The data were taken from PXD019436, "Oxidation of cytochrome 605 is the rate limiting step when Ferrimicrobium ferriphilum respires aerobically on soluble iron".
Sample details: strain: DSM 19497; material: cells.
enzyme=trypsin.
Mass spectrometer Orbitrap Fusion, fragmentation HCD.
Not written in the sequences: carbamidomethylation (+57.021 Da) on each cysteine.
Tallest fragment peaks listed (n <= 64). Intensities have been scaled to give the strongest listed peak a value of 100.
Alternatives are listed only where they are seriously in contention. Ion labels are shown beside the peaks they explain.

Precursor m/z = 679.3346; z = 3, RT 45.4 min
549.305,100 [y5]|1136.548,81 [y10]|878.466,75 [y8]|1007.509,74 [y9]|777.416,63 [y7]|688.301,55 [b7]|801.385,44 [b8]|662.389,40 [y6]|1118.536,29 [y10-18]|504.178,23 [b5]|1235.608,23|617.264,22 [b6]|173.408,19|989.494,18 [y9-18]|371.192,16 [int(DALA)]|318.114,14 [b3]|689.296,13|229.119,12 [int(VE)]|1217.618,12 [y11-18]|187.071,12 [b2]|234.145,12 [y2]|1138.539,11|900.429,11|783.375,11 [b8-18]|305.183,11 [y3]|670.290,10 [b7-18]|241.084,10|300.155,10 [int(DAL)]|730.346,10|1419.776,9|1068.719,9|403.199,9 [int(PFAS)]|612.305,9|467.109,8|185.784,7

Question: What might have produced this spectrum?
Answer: ADMDALALVEETDLPFASK - 99%